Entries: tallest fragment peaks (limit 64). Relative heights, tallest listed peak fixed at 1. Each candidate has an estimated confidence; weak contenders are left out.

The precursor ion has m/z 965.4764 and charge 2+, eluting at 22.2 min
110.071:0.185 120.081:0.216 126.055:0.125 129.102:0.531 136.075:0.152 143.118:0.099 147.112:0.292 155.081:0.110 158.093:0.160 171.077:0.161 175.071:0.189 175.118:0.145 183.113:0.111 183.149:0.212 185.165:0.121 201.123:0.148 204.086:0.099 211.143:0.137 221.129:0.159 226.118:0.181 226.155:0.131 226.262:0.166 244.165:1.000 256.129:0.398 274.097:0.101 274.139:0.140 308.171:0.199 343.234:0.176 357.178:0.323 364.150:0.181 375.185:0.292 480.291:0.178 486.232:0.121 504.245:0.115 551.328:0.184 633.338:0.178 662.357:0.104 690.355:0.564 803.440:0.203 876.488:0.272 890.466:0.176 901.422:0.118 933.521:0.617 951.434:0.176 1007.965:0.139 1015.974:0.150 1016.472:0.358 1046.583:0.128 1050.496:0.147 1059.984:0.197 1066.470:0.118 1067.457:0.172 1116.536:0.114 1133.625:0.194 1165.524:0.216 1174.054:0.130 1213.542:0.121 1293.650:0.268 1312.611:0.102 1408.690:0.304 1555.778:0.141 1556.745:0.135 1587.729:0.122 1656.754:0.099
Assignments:
147.112,y1 +K
244.165,y2 +P
343.234,y3 +V
480.291,y4 +H
551.328,y5 +A
876.488,y8 +PEV
933.521,y9 +G
1046.583,y10 +L
1133.625,y11 +S
1293.650,y12 +C[Carbamidomethyl]
1408.690,y13 +D
1555.778,y14 +F
175.071,b2 +SS
274.139,b3 +V
375.185,b4 +T
1587.729,b15
129.102,y1-18
226.155,y2-18
256.129,b3-18
357.178,b4-18
504.245,b5-18
155.081,internal-GP
183.113,internal-VT-18
201.123,internal-VT
308.171,internal-VAH
364.150,internal-TFD
633.338,internal-PEVAHV
110.071,imm H
120.081,imm F
First choice: SSVTFDC[Carbamidomethyl]SLGPEVAHVPK
Confidence: almost certain
Chemical formula: C84H132N22O28S; Calculated monoisotopic mass: 1928.9302 Da; Error: +4.2 ppm; Bond coverage: 14 of 17; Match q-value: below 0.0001; Stretches of unproven order: P11-V13

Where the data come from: The digest was prepared with trypsin. The mass spectrometer used for acquisition was Orbitrap Exploris 480.